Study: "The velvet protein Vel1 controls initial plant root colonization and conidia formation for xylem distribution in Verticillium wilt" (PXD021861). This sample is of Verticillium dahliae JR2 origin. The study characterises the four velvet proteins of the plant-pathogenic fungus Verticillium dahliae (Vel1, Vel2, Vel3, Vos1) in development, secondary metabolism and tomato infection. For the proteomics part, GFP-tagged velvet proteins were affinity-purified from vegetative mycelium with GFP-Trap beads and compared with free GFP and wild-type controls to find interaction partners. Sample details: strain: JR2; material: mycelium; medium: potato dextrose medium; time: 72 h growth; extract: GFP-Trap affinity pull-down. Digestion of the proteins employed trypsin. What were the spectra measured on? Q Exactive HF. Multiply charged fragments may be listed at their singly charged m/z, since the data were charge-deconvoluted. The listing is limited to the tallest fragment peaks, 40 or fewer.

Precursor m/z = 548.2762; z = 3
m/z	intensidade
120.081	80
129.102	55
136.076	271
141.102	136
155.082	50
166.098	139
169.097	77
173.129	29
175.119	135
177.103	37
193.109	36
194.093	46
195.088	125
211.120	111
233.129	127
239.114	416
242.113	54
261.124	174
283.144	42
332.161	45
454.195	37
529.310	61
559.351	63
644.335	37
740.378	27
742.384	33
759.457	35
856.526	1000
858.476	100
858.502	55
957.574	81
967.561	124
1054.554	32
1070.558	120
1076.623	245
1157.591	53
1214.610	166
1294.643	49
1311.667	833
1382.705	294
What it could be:
1. YPAPGSPDVAEEVRR (99%)
Formula: C71H111N21O24; Matched intensity: 49%; Cleavages seen: 8 of 14; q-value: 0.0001; Residues whose order the peaks leave open: P7-D8, V9-R14
Annotated peaks:
175.119: y1
858.476: y7
1070.558: y9
1157.591: y10
1214.610: y11
1311.667: y12
1382.705: y13
740.378: y14^2
261.124: b2
332.161: b3
742.384: y6-NH3
1294.643: y12-NH3
233.129: a2
141.102: PA-CO internal
155.082: PG internal
169.097: PA internal
242.113: PGS internal
454.195: PGSPD internal
136.076: imm. Y